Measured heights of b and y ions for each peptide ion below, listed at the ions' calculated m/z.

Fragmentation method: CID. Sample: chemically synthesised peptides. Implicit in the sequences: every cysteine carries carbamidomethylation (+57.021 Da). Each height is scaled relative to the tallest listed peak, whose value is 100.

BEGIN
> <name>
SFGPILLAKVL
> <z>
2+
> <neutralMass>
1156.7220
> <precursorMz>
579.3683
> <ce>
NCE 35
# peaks
231.170; 15 y2 / 235.108; 6 b2 / 292.129; 3 b3 / 359.265; 13 y3 / 430.302; 18 y4 /
433.807; 6 y8(2+) / 462.318; 14 y9(2+) / 464.287; 25 b9(2+) / 502.266; 20 b5 / 513.821; 100 b10(2+) /
535.852; 10 y10(2+) / 543.386; 29 y5 / 615.350; 16 b6 / 656.471; 22 y6 / 728.434; 23 b7 /
769.555; 4 y7 / 799.471; 18 b8 / 866.607; 6 y8 / 923.629; 24 y9 / 927.566; 42 b9 /
1026.635; 36 b10
END

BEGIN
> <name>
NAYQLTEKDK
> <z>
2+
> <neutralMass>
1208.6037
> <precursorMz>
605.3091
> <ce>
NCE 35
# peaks
186.087; 7 b2 / 262.140; 11 y2 / 310.666; 4 y5(2+) / 349.151; 34 b3 / 390.235; 20 y3 /
431.237; 7 y7(2+) / 474.743; 5 b8(2+) / 477.209; 14 b4 / 512.769; 100 y8(2+) / 519.277; 19 y4 /
532.256; 17 b9(2+) / 548.288; 49 y9(2+) / 590.293; 20 b5 / 620.325; 38 y5 / 691.341; 5 b6 /
733.409; 57 y6 / 820.384; 8 b7 / 861.468; 48 y7 / 948.479; 2 b8 / 1024.531; 59 y8 /
1063.505; 25 b9 / 1095.568; 1 y9
END

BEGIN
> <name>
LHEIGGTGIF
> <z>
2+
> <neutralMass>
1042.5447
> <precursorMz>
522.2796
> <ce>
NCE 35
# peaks
166.086; 28 y1 / 251.150; 2 b2 / 279.170; 4 y2 / 336.192; 3 y3 / 380.193; 4 b3 /
383.198; 6 b8(2+) / 437.239; 4 y4 / 439.740; 63 b9(2+) / 465.738; 3 y9(2+) / 493.277; 16 b4 /
494.261; 19 y5 / 550.298; 4 b5 / 551.282; 12 y6 / 607.320; 3 b6 / 664.366; 2 y7 /
708.367; 10 b7 / 765.389; 54 b8 / 793.409; 1 y8 / 878.473; 100 b9
END

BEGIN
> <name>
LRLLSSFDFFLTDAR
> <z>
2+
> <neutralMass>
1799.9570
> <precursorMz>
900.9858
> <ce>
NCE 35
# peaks
270.192; 1 b2 / 383.277; 2 b3 / 462.231; 2 y4 / 496.361; 2 b4 / 540.298; 2 b9(2+) /
566.277; 2 y9(2+) / 575.315; 3 y5 / 583.393; 2 b5 / 609.793; 2 y10(2+) / 613.832; 1 b10(2+) /
653.309; 1 y11(2+) / 670.425; 2 b6 / 709.851; 2 y12(2+) / 720.898; 2 b12(2+) / 722.383; 5 y6 /
766.393; 9 y13(2+) / 778.411; 4 b13(2+) / 813.930; 4 b14(2+) / 817.493; 5 b7 / 844.444; 7 y14(2+) /
869.452; 100 y7 / 932.520; 69 b8 / 984.479; 5 y8 / 1079.588; 5 b9 / 1131.547; 4 y9 /
1218.579; 6 y10 / 1226.657; 5 b10 / 1305.611; 9 y11 / 1339.741; 5 b11 / 1418.695; 3 y12 /
1440.789; 3 b12 / 1531.779; 6 y13 / 1555.816; 61 b13 / 1626.853; 4 b14
END

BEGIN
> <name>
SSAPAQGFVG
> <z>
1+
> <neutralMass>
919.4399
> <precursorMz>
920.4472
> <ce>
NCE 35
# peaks
414.198; 3 b5 / 507.256; 9 y5 / 542.257; 8 b6 / 599.278; 3 b7 / 675.346; 100 y7 /
746.383; 56 y8 / 845.415; 66 b9
END

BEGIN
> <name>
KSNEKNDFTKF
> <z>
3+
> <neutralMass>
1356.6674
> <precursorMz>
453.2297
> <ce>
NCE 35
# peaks
166.086; 30 y1 / 230.114; 10 b4(2+) / 294.181; 7 y2 / 329.166; 3 y5(2+) / 330.177; 1 b3 /
351.182; 6 b6(2+) / 386.187; 11 y6(2+) / 395.229; 23 y3 / 408.696; 34 b7(2+) / 459.220; 4 b4 /
482.230; 3 b8(2+) / 532.754; 11 b9(2+) / 542.297; 37 y4 / 571.777; 14 y9(2+) / 587.315; 21 b5 /
596.801; 100 b10(2+) / 615.293; 80 y10(2+) / 657.324; 13 y5 / 771.367; 10 y6 / 816.385; 3 b7 /
1064.501; 7 b9
END

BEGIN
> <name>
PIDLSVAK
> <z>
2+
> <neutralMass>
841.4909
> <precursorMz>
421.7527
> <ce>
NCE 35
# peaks
147.113; 3 y1 / 211.144; 16 b2 / 218.150; 3 y2 / 317.218; 1 y3 / 326.171; 10 b3 /
404.250; 8 y4 / 439.255; 3 b4 / 517.334; 9 y5 / 526.287; 2 b5 / 632.361; 100 y6 /
696.393; 1 b7 / 745.445; 20 y7
END